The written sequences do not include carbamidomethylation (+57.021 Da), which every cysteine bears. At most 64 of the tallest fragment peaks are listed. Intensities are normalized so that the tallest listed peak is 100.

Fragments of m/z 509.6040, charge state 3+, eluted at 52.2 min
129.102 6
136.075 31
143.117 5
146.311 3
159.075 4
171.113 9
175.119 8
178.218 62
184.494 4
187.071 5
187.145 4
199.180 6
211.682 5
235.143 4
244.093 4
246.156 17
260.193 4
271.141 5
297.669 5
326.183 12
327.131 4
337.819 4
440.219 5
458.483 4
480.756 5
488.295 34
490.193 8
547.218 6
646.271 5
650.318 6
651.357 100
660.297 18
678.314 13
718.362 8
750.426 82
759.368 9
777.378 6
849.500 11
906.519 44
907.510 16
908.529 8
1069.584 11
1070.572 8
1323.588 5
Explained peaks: 175.12 is y_1 | 246.16 is y_2 | 488.30 is y_3 | 651.36 is y_4 | 326.18 is y_4²⁺ | 750.43 is y_5 | 849.50 is y_6 | 906.52 is y_7 | 1069.58 is y_8 | 171.11 is b_2 | 678.31 is b_7 | 777.38 is b_8 | 440.22 is b_5-H2O | 660.30 is b_7-H2O | 759.37 is b_8-H2O | 143.12 is a_2 | 650.32 is a_7 | 159.08 is int. GT | 187.07 is int. GE | 244.09 is int. GEG | 136.08 is imm Y
Candidates:
1. IGEGTYGVVYK(+114.04)AR, confident
Monoisotopic mass: 1525.7889 Da
Precursor error: +0.8 ppm
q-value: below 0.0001
Measured neutral mass: 1525.790 Da
Order taken from the database: I1-G2, E3-T5

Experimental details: The sample is from Homo sapiens. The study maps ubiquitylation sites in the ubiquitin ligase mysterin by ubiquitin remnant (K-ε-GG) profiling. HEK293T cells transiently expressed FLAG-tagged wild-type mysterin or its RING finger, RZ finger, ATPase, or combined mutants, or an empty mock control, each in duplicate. Recorded for this sample: strain: HEK293T; material: cells; genotype: mysterin RING finger mutant (H4014N) overexpression; extract: K-ε-GG ubiquitin remnant peptide enrichment. The proteins were cleaved with trypsin. Peptides were fragmented with HCD and the spectra were recorded on Orbitrap Fusion Lumos.